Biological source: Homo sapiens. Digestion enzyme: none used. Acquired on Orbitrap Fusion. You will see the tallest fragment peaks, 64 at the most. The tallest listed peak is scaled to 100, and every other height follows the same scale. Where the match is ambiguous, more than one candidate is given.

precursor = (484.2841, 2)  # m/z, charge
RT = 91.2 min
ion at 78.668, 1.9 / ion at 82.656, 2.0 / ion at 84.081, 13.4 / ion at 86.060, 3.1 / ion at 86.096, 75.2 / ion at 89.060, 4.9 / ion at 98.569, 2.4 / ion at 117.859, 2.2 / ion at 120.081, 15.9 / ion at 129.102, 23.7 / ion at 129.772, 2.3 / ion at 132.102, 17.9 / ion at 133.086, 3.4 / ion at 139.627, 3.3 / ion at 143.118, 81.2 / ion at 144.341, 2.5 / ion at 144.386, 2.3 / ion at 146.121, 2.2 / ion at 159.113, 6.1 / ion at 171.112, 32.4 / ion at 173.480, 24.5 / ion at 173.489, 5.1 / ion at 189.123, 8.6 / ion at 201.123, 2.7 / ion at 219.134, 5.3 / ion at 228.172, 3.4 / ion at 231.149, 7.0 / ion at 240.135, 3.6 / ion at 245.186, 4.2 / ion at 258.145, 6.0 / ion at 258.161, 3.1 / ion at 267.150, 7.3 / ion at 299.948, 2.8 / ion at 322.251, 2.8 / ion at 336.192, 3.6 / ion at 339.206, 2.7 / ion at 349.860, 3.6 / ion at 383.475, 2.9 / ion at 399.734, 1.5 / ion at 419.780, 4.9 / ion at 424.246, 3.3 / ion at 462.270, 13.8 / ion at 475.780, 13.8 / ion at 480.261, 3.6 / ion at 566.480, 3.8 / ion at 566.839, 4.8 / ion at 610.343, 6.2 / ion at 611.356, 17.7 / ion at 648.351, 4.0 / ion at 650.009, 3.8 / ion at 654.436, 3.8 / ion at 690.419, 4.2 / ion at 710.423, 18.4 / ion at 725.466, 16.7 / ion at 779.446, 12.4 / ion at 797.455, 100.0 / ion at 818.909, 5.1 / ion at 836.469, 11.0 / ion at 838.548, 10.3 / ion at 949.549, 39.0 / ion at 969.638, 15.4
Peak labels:
imm. K-NH3	84.081
imm. L/I	86.096
imm. F	120.081
y(1)	132.102
a(2)	143.118
b(2)	171.112
y(2)	189.123
internal LS	201.123
internal VK	228.172
b(3)-H2O	240.135
b(3)	258.145
y(3)	336.192
b(4)-H2O	339.206
internal SVKF	462.270
internal KFFG	480.261
y(5)	611.356
y(6)	710.423
b(7)	779.446
y(7)	797.455
b(8)	836.469
Best candidate: GLSVKFFGL
Confidence: 0.99
Monoisotopic mass: 966.5539 Da; Share of listed intensity explained: 62%; Bonds covered: 6 of 8